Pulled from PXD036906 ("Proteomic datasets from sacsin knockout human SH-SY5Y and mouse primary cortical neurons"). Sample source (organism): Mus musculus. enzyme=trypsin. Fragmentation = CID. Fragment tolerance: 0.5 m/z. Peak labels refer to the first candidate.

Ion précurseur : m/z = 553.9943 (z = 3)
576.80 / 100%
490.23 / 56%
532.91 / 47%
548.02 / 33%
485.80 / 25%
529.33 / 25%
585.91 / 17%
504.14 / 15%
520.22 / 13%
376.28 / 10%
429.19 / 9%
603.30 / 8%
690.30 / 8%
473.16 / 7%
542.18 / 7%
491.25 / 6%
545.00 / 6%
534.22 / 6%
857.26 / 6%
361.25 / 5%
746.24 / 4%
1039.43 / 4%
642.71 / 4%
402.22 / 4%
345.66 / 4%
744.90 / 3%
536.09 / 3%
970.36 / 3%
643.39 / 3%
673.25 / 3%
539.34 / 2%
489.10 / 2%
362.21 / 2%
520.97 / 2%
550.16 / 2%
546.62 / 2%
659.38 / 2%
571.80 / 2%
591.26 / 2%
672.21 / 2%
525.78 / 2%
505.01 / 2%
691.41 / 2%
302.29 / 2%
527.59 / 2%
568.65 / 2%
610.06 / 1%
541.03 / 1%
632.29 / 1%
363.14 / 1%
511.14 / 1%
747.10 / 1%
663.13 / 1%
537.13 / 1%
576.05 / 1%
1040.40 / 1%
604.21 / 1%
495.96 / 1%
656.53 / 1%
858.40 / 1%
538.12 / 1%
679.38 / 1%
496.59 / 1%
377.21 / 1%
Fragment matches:
ion	m/z
y1	376.28
y2	490.23
y3	603.30
y4	690.30
y4++	345.66
y5++	402.22
y8++	545.00
b6	857.26
b6++	429.19
b7	970.36
b7++	485.80
b8++	529.33
b9++	585.91
b10++	642.71
b8-H2O	1039.43
b8-H2O++	520.22
b9-H2O++	576.80
precursor-H2O+++	548.02
y1 iso1	377.21
y2 iso1	491.25
y3 iso1	604.21
y4 iso1	691.41
b6 iso1	858.40
b8-H2O iso1	1040.40
Best candidate: [TMT6plex]-DQVEGVLSINK[TMT6plex]
Match probability: 99%
Mods: a TMT 6/10/11-plex tag on the N-terminus and a TMT 6/10/11-plex tag on K11
Elemental formula: C67[13C]8H128N16[15N]2O23
Error: +0.1 ppm
Explained intensity: 70%
Cleavages seen: 6 of 10
Protein's organism: Mus musculus
Order not shown by the fragments: D1-V3, E4-V6